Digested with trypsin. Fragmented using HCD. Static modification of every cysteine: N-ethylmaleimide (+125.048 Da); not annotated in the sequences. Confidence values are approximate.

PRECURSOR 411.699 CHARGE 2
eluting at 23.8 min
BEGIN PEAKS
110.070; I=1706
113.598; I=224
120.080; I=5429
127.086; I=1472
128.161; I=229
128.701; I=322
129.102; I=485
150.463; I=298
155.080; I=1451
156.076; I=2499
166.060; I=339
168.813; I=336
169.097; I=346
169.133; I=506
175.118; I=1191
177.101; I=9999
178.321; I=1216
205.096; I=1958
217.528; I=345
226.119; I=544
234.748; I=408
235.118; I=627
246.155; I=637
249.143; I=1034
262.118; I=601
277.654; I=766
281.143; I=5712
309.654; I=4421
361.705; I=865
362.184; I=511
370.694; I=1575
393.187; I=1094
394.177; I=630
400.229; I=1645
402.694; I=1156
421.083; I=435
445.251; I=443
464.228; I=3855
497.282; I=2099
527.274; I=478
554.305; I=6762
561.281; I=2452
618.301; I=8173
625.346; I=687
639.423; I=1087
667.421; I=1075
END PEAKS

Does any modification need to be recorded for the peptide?
Yes, as follows: oxidation on M6.

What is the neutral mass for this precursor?
Taking the proton mass 1.00728 off the m/z and then multiplying by 2 gives 821.383 Da.

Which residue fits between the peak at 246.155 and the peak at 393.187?
Delta = 147.032; match: methionine (M) with oxidation (residue mass 147.035).

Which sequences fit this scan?
GFGPAM[+15.9949]AR
Probability correct: 99%
Also possible: none

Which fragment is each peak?
  177.101 a2
  618.301 y6
  554.305 y6-CH4SO
  281.143 y5(2+)
  120.080 imm(F)
  309.654 y6(2+)
  464.228 y4
  561.281 y5
  497.282 y5-CH4SO
  205.096 b2
  400.229 y4-CH4SO
  127.086 internal GP-CO
  155.080 internal GP
  175.118 y1
  402.694 precursor-H2O(2+)
  393.187 y3
  249.143 y5-CH4SO(2+)
  277.654 y6-CH4SO(2+)
  246.155 y2
  262.118 b3
  226.119 internal GPA
  169.097 internal PA

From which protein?
FGENESH: predicted gene_10.30 protein (FGENESH: predicted gene_10.30, A0A0K3CKX2, Rhodotorula toruloides), residues 2070 to 2077 (not unique: other genes encoding it, 2).

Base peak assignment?
The annotation at m/z 177.101 is a2, which stands for the first 2 residues (GF), charge 1+, minus CO.

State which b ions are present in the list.
b2 and b3.